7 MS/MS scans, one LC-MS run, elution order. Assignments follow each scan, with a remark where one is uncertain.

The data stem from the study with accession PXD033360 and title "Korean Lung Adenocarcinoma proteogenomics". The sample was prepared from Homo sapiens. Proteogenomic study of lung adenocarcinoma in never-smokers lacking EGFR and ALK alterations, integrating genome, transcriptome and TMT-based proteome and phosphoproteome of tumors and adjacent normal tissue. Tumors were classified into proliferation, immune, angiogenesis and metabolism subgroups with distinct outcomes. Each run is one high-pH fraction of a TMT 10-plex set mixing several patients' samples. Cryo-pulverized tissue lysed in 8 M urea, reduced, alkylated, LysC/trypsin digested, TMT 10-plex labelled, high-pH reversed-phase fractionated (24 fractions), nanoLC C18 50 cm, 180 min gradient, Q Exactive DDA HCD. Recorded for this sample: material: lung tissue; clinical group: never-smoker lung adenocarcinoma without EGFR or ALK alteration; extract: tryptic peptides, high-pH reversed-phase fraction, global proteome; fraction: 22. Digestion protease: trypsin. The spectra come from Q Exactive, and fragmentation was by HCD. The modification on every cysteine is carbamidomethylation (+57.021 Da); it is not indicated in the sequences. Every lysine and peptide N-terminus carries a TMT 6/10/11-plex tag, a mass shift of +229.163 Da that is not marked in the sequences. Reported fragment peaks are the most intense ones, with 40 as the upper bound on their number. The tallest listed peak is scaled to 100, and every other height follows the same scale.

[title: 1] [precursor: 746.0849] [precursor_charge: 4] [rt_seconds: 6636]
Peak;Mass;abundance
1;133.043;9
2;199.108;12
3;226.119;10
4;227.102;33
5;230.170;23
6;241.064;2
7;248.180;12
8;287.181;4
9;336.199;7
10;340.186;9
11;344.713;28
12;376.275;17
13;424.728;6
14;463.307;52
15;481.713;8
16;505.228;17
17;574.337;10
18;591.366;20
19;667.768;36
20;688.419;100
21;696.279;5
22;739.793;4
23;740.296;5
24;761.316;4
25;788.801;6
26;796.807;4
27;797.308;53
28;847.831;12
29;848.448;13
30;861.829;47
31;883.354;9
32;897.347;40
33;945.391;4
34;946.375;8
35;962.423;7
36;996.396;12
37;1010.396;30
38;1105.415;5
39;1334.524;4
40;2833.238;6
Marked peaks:
376.28,y1 +K
463.31,y2 +S
591.37,y3 +Q
688.42,y4 +P
344.71,y4²⁺
848.45,y5 +C
424.73,y5²⁺
505.23,b2 +CD
962.42,b6
481.71,b6²⁺
1334.52,b9 +CPD
667.77,b9²⁺
696.28,b10²⁺ +G
739.79,b11²⁺ +S
797.31,b12²⁺ +D
861.83,b13²⁺ +E
897.35,b14²⁺ +A
1010.40,b16²⁺ +PE
574.34,y3-NH3
287.18,y3-H2O²⁺
336.20,y4-NH3²⁺
945.39,b6-NH3
1105.42,b7-NH3
788.80,b12-NH3²⁺
199.11,int(PE-CO)
226.12,int(PQ)
227.10,int(PE)
340.19,int(PEI)
133.04,imm(C(cam))
230.17,tag ion
740.30,b11²⁺ M+1
Interpretation: CDGERDCPDGSDEAPEICPQSK picked at isotope +1
Probability: 99%
Not ruled out: none found
PTMs: only the fixed ones
Molecular formula: C113[13C]8H192N32[15N]2O47S3
Monoisotopic mass: 2979.3050 Da
Explained intensity: 90%
Bonds covered: 14 of 21
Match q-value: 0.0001
Protein: Prolow-density lipoprotein receptor-related protein 1 (LRP1, Q07954)
Organism: Homo sapiens

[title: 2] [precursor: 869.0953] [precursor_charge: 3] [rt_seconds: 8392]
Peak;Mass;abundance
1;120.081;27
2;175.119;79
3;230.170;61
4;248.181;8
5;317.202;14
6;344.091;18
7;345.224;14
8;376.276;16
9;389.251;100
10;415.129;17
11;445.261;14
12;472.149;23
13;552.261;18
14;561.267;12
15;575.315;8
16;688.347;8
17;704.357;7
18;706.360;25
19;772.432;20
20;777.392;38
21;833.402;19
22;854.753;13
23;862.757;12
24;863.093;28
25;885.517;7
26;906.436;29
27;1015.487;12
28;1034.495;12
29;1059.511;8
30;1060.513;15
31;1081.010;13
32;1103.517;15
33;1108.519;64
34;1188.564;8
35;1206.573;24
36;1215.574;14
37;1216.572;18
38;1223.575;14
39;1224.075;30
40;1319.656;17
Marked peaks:
175.12,y1 +R
389.25,y3 +TL
575.32,y5 +AD
704.36,y6 +E
833.40,y7 +E
317.20,b1 +S
445.26,b2 +Q
706.36,b5 +SSS
777.39,b6 +A
906.44,b7 +E
1034.50,b8 +Q
1015.49,b16²⁺
1108.52,b18²⁺ +AD
1215.57,b20²⁺ +TL
1059.51,y9-NH3
1206.57,y10-NH3
1319.66,y11-NH3
688.35,b5-H2O
1103.52,b9-H2O
862.76,p-H2O³⁺
863.09,p-NH3³⁺
120.08,imm(F)
230.17,tag ion
1060.51,y9-NH3 M+1
Interpretation: SQSSSAEQSFLFSREEADTLR picked at isotope +1
Probability: 99%
Not ruled out: none found
PTMs: only the fixed ones
Molecular formula: C107[13C]4H175N30[15N]O41
Monoisotopic mass: 2603.2666 Da
Explained intensity: 72%
Bonds covered: 11 of 20
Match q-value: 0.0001
Protein: Mitotic spindle assembly checkpoint protein MAD1 (MAD1L1, Q9Y6D9)
Organism: Homo sapiens

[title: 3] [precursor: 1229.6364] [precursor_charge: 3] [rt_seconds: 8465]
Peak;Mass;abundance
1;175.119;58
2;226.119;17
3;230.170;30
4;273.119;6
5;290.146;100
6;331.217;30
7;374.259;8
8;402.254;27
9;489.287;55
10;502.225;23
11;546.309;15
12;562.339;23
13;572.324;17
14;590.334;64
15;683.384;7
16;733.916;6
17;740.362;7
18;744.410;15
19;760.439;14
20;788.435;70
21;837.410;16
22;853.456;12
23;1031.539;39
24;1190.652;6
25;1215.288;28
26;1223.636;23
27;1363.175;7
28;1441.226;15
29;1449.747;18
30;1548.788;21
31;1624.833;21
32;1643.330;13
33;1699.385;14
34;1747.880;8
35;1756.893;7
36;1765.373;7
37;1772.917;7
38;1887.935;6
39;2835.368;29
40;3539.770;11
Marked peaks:
175.12,y1 +R
290.15,y2 +D
502.23,y4 +PD
1031.54,y19²⁺
1449.75,y28²⁺
1548.79,y30²⁺ +PT
331.22,b1 +T
402.25,b2 +A
489.29,b3 +S
590.33,b4 +T
788.44,b6 +PT
1624.83,b15
273.12,y2-NH3
740.36,y6-NH3
853.46,y7-NH3
1441.23,y28-NH3²⁺
572.32,b4-H2O
374.26,a2
562.34,a4
760.44,a6
1223.64,p-NH3³⁺
226.12,int(PQ)
230.17,tag ion
Interpretation: TASTPTPPQTGGGLEPQANGETPQVAVIVRPDDR picked at isotope +1
Probability: 90%
Not ruled out: none found
PTMs: only the fixed ones
Molecular formula: C154[13C]4H258N45[15N]O55
Monoisotopic mass: 3684.8910 Da
Explained intensity: 78%
Bonds covered: 9 of 33
Protein: Eukaryotic translation initiation factor 4 gamma 1 (EIF4G1, Q04637)
Organism: Homo sapiens

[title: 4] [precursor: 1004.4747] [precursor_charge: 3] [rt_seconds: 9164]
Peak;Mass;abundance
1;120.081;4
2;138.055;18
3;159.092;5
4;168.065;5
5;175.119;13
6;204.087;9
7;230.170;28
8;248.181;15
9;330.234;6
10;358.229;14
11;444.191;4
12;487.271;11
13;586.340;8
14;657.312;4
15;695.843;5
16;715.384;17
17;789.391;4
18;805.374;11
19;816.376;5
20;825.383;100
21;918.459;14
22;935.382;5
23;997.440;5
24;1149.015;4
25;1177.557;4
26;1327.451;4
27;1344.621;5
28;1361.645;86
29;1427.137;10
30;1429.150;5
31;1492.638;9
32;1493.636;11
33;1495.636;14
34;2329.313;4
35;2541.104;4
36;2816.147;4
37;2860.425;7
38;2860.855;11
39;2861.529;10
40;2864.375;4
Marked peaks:
175.12,y1 +R
805.37,y6
918.46,y7 +I
1177.56,y9 +CV
1361.65,y11 +PS
358.23,b1 +Q
487.27,b2 +E
586.34,b3 +V
715.38,b4 +E
695.84,b9²⁺
825.38,b12²⁺ +SGD
997.44,b15²⁺ +PSC
657.31,y5-NH3
1344.62,y11-NH3
816.38,b12-H2O²⁺
330.23,a1
444.19,int(PSCV)
120.08,imm(F)
159.09,imm(W)
230.17,tag ion
Interpretation: QEVEERFNESGDPSCVIMQNWAR picked at isotope +1
Probability: 99%
Not ruled out: none found
PTMs: only the fixed ones
Molecular formula: C124[13C]4H197N36[15N]O43S2
Monoisotopic mass: 3009.3912 Da
Explained intensity: 69%
Bonds covered: 11 of 22
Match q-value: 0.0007
Protein: Spliceosome associated factor 3, U4/U6 recycling protein (SART3, Q15020)
Organism: Homo sapiens

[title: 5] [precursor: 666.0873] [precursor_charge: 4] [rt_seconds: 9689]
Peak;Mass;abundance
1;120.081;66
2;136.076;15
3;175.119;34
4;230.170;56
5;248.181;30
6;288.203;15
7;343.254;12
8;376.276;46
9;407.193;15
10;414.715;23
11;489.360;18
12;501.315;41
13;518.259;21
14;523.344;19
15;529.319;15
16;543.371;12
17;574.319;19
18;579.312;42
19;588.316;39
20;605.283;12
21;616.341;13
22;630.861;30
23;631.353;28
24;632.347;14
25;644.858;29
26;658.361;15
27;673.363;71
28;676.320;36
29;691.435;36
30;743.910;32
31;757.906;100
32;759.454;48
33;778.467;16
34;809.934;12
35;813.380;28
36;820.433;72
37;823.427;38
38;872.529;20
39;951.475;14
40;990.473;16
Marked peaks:
175.12,y1 +R
288.20,y2 +L
501.32,y4 +NV
616.34,y5 +D
673.36,y6 +G
820.43,y7 +F
951.48,y8 +M
343.25,b1 +L
529.32,b3 +AD
658.36,b4 +E
120.08,imm(F)
230.17,tag ion
Interpretation: LADELHMPSLPEM(+15.99)MFGDNVLR picked at isotope +1
Probability: 45%
Not ruled out: LADELHM(+15.99)PSLPEMMFGDNVLR picked at isotope +1, probability 35%

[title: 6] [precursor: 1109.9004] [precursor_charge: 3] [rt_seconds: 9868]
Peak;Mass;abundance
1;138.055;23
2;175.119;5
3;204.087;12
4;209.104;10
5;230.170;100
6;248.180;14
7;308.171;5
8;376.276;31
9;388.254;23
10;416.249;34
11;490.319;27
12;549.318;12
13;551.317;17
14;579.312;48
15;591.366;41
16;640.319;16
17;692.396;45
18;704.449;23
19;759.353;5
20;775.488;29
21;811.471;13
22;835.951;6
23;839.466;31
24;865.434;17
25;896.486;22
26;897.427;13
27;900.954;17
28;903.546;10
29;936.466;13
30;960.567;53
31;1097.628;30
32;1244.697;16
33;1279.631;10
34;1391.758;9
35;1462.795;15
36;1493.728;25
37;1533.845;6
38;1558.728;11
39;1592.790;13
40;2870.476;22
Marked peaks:
376.28,y1 +K
490.32,y2 +N
591.37,y3 +T
704.45,y4 +L
775.49,y5 +A
903.55,y6 +Q
960.57,y7 +G
1097.63,y8 +H
549.32,y8²⁺
1244.70,y9 +F
1391.76,y10 +F
1462.80,y11 +A
1533.85,y12 +A
835.95,y13²⁺ +H
416.25,b1 +W
579.31,b2 +Y
692.40,b3 +L
839.47,b4 +F
896.49,b5 +G
897.43,b13²⁺
1279.63,b9-CH4SO
1493.73,b11-CH4SO
1592.79,b12-CH4SO
551.32,a2
811.47,a4
209.10,int(HA)
308.17,int(VHA)
230.17,tag ion
Interpretation: WYLFGM(+15.99)GNEVDVHAAFFHGQALTNK picked at isotope +1
Probability: 98%
Not ruled out: none found
PTMs: oxidation on M6
Molecular formula: C149[13C]8H226N36[15N]2O40S
Monoisotopic mass: 3325.6748 Da
Explained intensity: 79%
Bonds covered: 18 of 24
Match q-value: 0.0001
Protein: Ceruloplasmin (CP, P00450)
Organism: Homo sapiens

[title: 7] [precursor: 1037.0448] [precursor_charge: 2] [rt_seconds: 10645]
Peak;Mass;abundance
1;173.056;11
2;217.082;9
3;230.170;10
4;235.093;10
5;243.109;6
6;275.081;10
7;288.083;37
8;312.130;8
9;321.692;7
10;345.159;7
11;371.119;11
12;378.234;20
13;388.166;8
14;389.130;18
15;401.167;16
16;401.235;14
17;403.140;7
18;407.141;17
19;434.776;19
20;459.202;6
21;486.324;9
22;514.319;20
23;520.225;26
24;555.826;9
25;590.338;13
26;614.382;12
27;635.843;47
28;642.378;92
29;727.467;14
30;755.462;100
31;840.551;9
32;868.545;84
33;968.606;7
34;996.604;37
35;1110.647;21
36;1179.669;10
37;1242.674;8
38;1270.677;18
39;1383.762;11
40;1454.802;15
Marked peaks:
235.09,y2 +DT
407.14,y4 +N(+0.98)G
520.23,y5 +L
401.24,b2 +GN
514.32,b3 +L
642.38,b4 +Q
755.46,b5 +L
868.55,b6 +L
996.60,b7 +Q
1110.65,b8 +N
1270.68,b9 +C
1383.76,b10 +L
1454.80,b11 +A
217.08,y2-H2O
389.13,y4-H2O
486.32,a3
614.38,a4
727.47,a5
840.55,a6
968.61,a7
173.06,int(N(+0.98)G)
243.11,int(QN)
275.08,int(NC)
288.08,int(N(+0.98)GD)
345.16,int(CLA)
388.17,int(NCL)
401.17,int(LN(+0.98)GD)
403.14,int(QNC)
459.20,int(NCLA)
230.17,tag ion
Interpretation: GNLQLLQNCLAVLN(+0.98)GDT
Probability: 95%
Not ruled out: none found
PTMs: deamidation on N14
Molecular formula: C85[13C]4H150N23[15N]O30S
Monoisotopic mass: 2072.0775 Da
Explained intensity: 81%
Bonds covered: 13 of 16
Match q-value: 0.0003
Protein: Sorting nexin-6 (SNX6, Q9UNH7)
Organism: Homo sapiens